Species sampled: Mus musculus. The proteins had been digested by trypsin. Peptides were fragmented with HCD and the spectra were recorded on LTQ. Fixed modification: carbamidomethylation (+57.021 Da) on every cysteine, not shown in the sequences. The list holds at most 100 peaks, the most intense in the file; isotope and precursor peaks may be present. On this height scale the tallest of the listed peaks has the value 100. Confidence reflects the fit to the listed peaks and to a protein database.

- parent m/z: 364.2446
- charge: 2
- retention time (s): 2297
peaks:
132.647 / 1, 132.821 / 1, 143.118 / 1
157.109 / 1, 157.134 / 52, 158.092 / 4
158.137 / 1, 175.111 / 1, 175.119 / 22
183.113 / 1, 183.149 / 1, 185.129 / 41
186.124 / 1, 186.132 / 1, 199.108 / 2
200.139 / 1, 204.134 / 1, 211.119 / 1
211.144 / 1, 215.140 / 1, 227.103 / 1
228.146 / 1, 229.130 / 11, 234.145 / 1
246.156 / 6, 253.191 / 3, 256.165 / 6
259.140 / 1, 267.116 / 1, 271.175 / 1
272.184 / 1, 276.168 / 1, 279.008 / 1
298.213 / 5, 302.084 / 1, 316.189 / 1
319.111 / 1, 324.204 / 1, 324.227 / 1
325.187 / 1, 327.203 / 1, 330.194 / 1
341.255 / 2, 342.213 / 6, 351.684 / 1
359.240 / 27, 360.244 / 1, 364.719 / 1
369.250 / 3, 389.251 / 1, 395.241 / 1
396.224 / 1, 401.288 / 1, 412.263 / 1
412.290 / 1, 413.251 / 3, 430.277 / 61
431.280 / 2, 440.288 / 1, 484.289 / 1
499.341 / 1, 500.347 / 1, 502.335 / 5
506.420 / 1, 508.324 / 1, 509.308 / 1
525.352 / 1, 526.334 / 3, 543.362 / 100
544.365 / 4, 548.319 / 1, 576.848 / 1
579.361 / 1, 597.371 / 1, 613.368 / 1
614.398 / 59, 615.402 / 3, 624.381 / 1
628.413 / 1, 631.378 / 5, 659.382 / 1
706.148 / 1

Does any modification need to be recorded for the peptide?
Nope.

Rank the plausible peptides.
LALALAR
Probability: 0.99
Runners-up: none in contention

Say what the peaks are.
[(175.119, "y1 +R"), (246.156, "y2 +A"), (359.240, "y3 +L"), (430.277, "y4 +A"), (543.362, "y5 +L"), (272.184, "y5(2+)"), (614.398, "y6 +A"), (185.129, "b2 +LA"), (298.213, "b3 +L"), (369.250, "b4 +A"), (157.109, "y1-18"), (158.092, "y1-17"), (228.146, "y2-18"), (229.130, "y2-17"), (342.213, "y3-17"), (413.251, "y4-17"), (526.334, "y5-17"), (597.371, "y6-17"), (157.134, "a2"), (341.255, "a4"), (256.165, "ALA internal"), (158.137, "a2 isotope"), (186.132, "b2 isotope"), (360.244, "y3 isotope"), (431.280, "y4 isotope"), (544.365, "y5 isotope"), (615.402, "y6 isotope")]

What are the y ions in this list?
y1, y2, y3, y4, y5 and y6.

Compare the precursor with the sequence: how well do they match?
Expected m/z 364.2449; deviation -0.8 ppm.

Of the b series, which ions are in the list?
b2, b3 and b4.

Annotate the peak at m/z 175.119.
The peak at m/z 175.119 comes from y1, that is, the last residue (R), charge 1+.